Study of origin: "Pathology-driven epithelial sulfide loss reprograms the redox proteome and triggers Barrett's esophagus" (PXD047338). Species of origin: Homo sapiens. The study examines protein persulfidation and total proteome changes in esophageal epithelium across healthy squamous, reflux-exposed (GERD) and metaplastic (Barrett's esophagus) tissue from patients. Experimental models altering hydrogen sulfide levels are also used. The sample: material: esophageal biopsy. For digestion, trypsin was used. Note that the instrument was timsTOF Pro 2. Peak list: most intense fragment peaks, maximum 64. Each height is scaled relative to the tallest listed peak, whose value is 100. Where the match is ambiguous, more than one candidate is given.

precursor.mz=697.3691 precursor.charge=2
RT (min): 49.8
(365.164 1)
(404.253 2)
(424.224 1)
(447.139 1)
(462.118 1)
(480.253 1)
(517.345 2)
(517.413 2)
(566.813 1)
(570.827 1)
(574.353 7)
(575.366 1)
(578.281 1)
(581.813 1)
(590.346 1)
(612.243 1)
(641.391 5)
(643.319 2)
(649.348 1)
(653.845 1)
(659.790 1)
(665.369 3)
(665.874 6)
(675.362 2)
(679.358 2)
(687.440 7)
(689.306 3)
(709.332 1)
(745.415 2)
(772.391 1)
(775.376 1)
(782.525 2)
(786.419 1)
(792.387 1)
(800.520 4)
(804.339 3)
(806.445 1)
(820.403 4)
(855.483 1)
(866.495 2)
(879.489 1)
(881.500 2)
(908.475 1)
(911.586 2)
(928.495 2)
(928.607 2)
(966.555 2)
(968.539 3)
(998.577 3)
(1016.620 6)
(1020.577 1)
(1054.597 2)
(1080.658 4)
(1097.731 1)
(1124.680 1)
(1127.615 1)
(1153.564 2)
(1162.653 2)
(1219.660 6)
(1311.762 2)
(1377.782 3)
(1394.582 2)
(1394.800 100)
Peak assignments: [(404.253, "y(3)"), (574.353, "y(5)"), (653.845, "y(12)^2"), (665.369, "p-CH4SO^2"), (687.440, "y(6)"), (689.306, "b(7)-H2O"), (782.525, "y(7)-H2O"), (792.387, "a(8)"), (800.520, "y(7)"), (820.403, "b(8)"), (998.577, "y(9)-NH3"), (1162.653, "y(10)"), (1219.660, "y(11)")]
First choice: SSGM(ox)SQLIGLKEK
Conf.: 0.99
Mods: oxidation on M4 | Molecular formula: C58H104N16O21S | Cleavages seen: 7 of 12 | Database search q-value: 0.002 | Protein match: Plakophilin-1 (PKP1, Q13835) | Location: 583-595 | Taxon: Homo sapiens | Residues whose order the peaks leave open: M4-Q6, G9-L10, K11-K13